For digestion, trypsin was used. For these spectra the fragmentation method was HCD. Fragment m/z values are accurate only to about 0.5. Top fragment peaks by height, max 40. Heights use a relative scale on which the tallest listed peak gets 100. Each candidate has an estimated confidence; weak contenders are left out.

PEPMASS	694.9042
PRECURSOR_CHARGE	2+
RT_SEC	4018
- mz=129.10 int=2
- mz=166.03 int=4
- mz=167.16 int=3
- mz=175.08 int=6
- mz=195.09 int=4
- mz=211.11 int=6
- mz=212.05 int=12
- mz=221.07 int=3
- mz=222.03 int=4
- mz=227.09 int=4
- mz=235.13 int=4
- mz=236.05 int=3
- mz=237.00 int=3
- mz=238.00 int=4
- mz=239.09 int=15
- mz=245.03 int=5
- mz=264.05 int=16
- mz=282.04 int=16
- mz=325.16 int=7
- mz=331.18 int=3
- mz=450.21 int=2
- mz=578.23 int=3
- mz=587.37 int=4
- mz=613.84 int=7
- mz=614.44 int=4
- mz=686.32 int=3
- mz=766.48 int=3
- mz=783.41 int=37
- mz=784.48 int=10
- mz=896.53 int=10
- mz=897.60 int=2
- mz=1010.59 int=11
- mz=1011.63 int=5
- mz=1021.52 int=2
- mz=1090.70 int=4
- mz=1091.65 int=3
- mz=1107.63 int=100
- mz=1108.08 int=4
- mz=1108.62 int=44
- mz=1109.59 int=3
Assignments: 175.08 = y1 +R; 587.37 = y5; 783.41 = y7 +PV; 896.53 = y8 +L; 1010.59 = y9 +N; 1107.63 = y10 +P; 282.04 = b2 +(carb)-TH; 766.48 = y7-NH3; 1090.70 = y10-NH3; 613.84 = y11-H2O++; 264.05 = b2-H2O; 578.23 = a5; 784.48 = y7 isotope; 897.60 = y8 isotope; 1011.63 = y9 isotope; 1091.65 = y10-NH3 isotope
Candidates:
* (carb)-THPNLPVSVILR (85%)
Theoretical neutral mass: 1387.7936 Da; Precursor error: +0.2 ppm; Intensity explained: 62%; Backbone bonds with an ion: 6 of 11; Order taken from the database: T1-H2, P6-V7, S8-L11